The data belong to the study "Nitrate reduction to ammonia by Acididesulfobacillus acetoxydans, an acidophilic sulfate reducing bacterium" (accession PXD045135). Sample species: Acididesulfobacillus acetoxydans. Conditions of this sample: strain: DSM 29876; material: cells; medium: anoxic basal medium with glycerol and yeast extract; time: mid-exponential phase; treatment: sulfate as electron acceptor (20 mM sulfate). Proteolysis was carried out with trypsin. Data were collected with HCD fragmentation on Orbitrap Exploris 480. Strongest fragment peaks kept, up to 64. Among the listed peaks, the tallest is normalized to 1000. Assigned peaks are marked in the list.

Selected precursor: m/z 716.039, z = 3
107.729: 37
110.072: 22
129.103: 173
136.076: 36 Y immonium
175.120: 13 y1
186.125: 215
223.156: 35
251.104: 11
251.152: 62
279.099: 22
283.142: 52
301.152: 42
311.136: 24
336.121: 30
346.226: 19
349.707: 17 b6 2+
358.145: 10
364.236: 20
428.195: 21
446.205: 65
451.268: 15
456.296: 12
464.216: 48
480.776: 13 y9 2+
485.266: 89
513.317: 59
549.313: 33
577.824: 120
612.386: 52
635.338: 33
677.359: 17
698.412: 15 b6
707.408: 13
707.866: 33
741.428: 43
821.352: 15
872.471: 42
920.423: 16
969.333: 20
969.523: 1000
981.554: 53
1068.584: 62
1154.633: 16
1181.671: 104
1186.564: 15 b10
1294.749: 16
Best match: VILTRDEDEDYVPGGVRGR
Match probability: 60%
Another precursor seems to contribute: YDGKPMEVGPLAR, charge 2, m/z 716.87; its peaks: b2 279.099, b3 336.121, y4 456.296, b4 464.216, y5 513.317, y6 612.386, y7 741.428, b7 821.352, y8 872.471, b8 920.423, y9 969.523, y11 1154.633